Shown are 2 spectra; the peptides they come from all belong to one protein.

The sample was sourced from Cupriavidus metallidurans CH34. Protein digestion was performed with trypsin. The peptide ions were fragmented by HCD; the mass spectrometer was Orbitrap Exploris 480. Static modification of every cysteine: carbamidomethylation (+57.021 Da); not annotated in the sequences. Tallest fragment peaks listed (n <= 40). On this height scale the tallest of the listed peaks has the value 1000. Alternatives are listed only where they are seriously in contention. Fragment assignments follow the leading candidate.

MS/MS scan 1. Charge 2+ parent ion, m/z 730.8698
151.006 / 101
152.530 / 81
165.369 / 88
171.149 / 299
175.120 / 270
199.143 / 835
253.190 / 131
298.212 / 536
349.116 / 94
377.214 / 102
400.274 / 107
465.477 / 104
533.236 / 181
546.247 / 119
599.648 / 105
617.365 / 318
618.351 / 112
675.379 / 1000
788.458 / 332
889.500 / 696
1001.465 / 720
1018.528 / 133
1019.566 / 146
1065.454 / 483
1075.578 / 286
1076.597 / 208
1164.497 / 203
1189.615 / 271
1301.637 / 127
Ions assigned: 175.12: y1 | 377.21: y3 | 618.35: y5 | 675.38: y6 | 788.46: y7 | 889.50: y8 | 1075.58: y10 | 1189.62: y11 | 1301.64: y12-NH3
Match: AAENGETIGQLTTR (99%)

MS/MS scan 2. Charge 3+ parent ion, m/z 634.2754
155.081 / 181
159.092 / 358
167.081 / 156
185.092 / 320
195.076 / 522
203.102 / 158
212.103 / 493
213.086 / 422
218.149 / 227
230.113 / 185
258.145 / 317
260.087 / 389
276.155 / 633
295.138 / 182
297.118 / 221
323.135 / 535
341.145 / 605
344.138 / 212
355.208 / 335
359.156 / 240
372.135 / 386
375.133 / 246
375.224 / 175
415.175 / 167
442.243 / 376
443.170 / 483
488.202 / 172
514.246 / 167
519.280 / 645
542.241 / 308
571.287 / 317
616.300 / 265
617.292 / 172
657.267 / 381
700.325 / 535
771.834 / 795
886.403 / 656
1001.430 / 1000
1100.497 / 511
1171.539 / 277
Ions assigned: 218.15: y2 | 355.21: y3 | 442.24: y4 | 571.29: y5 | 700.33: y6 | 886.40: y7 | 1001.43: y8 | 1100.50: y9 | 1171.54: y10 | 771.83: y14 2+ | 359.16: b3 | 542.24: y9-NH3 2+ | 213.09: b2-H2O | 341.15: b3-H2O | 203.10: a2 | 155.08: int(PG) | 212.10: int(PGG) | 230.11: int(TQ) | 372.14: int(PGGC) | 443.17: int(PGGCA) | 159.09: immonium W
Match: ETQPGGCAVDWEESHAK (99%)

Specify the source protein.
Cysteine--tRNA ligase (cysS, Q1LPF5).

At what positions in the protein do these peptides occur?
AAENGETIGQLTTR (109-122), ETQPGGCAVDWEESHAK (359-375).

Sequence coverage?
Coverage by residue: 31 of 491 (6%).